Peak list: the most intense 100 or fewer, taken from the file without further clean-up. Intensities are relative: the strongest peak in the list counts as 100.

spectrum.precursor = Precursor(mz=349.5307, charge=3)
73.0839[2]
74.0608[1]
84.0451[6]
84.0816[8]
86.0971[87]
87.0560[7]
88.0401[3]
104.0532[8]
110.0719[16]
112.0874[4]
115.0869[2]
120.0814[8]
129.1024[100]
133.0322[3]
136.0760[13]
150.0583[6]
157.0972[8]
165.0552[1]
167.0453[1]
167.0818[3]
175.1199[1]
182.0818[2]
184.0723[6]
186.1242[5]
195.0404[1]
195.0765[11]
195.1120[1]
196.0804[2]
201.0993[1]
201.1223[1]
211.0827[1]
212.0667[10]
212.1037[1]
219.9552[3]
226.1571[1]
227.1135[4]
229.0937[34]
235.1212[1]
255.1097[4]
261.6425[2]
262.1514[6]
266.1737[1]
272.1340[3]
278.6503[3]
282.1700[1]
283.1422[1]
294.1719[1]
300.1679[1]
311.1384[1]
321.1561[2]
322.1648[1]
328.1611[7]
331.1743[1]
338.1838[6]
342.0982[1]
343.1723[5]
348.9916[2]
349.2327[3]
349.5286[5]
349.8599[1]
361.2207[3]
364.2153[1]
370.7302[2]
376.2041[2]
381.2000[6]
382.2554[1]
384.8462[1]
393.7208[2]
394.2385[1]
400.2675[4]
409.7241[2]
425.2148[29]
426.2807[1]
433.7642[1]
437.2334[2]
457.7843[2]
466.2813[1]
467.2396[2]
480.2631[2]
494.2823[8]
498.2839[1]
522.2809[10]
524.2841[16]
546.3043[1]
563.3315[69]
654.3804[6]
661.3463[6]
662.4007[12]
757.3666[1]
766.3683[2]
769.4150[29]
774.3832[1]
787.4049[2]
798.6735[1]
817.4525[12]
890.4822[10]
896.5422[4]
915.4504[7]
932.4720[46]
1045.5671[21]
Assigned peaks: 182.08 (y1), 338.18 (y2), 466.28 (y3), 563.33 (y4), 282.17 (y4++), 662.40 (y5), 890.48 (y7), 157.10 (b2), 321.16 (y2-NH3), 546.30 (y4-NH3), 437.23 (y7-NH3++), 129.10 (a2), 349.53 (prec+++), 328.16 (int VNN), 382.26 (int PKR), 425.21 (int NNVP), 84.08 (K-NH3 immonium), 87.06 (N immonium), 112.09 (R-NH3 immonium), 136.08 (Y immonium), 349.86 (prec+++ isotope)
Best match: GVNNVPKRY
ID confidence: firm
Alternatives: none close
Mods: none; Formula: C46H75N15O13; Calculated monoisotopic mass: 1045.5669 Da; Explained intensity: 38%; Bond coverage: 6 of 8; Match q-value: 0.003; Protein match: Protein SPT2 homolog (SPTY2D1, Q68D10); Protein positions: 15-23; Stretches of unproven order: G1-V2

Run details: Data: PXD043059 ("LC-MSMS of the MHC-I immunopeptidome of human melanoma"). The sample was prepared from Homo sapiens. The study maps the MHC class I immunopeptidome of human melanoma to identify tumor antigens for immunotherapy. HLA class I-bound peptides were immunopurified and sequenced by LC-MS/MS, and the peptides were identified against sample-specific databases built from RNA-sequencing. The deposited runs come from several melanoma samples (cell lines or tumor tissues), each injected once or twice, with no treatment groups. Sample conditions: extract: MHC class I immunoprecipitated peptides. Prep note: protease digestion skipped. Data acquired on orbitrap.